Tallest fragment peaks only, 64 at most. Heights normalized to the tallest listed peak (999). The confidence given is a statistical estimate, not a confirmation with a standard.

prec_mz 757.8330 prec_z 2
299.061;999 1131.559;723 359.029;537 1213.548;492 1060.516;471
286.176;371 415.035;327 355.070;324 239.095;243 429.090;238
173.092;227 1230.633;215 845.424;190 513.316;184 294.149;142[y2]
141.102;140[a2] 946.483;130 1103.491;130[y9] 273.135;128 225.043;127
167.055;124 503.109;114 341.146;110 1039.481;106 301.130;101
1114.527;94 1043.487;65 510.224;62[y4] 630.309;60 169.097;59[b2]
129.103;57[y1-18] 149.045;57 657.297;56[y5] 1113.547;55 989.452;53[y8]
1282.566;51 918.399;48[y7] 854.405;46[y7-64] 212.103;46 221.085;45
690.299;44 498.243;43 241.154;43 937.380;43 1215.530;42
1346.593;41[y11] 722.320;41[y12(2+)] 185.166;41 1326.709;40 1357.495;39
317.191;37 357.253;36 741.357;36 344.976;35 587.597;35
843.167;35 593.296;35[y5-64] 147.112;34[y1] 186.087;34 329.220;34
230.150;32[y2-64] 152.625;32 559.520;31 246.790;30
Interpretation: APNENANFFTDM(ox)K
Certainty: highly likely
Elemental formula: C65H95N17O23S
Calculated mass: 1513.6507 Da
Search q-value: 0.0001
Taxon: Trichoplusia ni
Precursor neutral mass: 1513.651 Da

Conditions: Organisms in this study: Spodoptera frugiperda and Trichoplusia ni. Recorded for this sample: strain: High Five; material: cells; extract: tryptic peptides, high pH reversed-phase prefractionated; method: MaxQuant Andromeda peak list, HCD FTMS. The peptides result from digestion with trypsin. Fragments with a clear isotope pattern were recalculated as singly charged ions.